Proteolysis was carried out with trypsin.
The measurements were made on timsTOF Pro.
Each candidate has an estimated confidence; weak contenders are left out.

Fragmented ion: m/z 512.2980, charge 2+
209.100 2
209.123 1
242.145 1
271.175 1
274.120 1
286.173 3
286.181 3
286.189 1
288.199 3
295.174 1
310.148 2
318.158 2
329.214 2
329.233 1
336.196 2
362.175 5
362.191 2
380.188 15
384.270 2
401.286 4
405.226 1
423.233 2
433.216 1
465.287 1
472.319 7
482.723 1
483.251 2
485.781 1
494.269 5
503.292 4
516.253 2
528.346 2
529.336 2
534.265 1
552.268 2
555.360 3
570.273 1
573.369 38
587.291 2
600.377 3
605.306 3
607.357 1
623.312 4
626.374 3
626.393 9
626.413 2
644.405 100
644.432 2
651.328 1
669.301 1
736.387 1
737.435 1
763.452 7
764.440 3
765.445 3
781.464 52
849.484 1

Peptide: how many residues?
The peptide is 9 residues long.

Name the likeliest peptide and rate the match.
{"EIHATAIIR": 0.99}

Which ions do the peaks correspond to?
m/z 644.405: y6+
m/z 781.464: y7+
m/z 573.369: y5+
m/z 380.188: b3+
m/z 626.393: y6-H2O+
m/z 763.452: y7-H2O+
m/z 472.319: y4+
m/z 362.175: b3-H2O+
m/z 503.292: parent-H2O++
m/z 623.312: b6+
m/z 401.286: y3+
m/z 605.306: b6-H2O+
m/z 288.199: y2+
m/z 764.440: y7-NH3+
m/z 555.360: y5-H2O+
m/z 286.173: internal TAI
m/z 423.233: internal IHAT
m/z 310.148: internal HAT
m/z 552.268: b5+
m/z 271.175: y2-NH3+
m/z 433.216: b4-H2O+
m/z 534.265: b5-H2O+
m/z 736.387: b7+
m/z 849.484: b8+

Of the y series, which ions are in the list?
y2, y3, y4, y5, y6 and y7.

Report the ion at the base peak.
The ion observed at m/z 644.405 is y6+. It represents the last 6 residues (ATAIIR), charge 1+.

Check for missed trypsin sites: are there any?
Missed cleavages: none.